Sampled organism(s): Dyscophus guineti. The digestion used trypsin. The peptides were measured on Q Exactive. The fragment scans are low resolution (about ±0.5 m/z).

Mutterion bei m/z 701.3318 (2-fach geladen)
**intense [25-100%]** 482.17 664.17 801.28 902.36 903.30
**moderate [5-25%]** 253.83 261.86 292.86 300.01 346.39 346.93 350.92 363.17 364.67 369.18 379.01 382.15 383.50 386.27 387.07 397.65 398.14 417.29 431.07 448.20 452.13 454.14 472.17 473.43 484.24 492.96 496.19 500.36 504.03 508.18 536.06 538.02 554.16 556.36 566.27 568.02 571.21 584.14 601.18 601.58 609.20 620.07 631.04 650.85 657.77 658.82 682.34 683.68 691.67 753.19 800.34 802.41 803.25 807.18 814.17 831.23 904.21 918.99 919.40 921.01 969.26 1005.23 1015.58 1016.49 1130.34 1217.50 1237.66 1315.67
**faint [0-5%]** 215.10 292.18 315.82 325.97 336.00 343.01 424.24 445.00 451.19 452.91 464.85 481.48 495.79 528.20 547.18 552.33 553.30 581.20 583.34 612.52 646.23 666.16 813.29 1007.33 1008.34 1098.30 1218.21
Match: SPSDITVMSSSYK - very strong, 99%
Mods: none; Elemental formula: C59H96N14O23S; Theoretical neutral mass: 1400.6493 Da; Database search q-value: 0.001; Precursor neutral mass: 1400.649 Da
Peak identities: {"y8": 902.36, "y8 iso1": 903.30, "b5-H2O": 482.17, "y7": 801.28, "y5": 571.21, "y9++": 508.18, "b6": 601.18, "y9": 1015.58, "y11": 1217.50, "y12++": 657.77, "b4": 387.07, "y11++": 609.20, "b7-H2O": 682.34, "y9 iso1": 1016.49, "a5": 472.17, "b8": 831.23, "y5-NH3": 554.16, "y4": 484.24, "y7 iso1": 802.41, "b6-H2O": 583.34, "b8-H2O": 813.29, "y2-H2O": 292.18}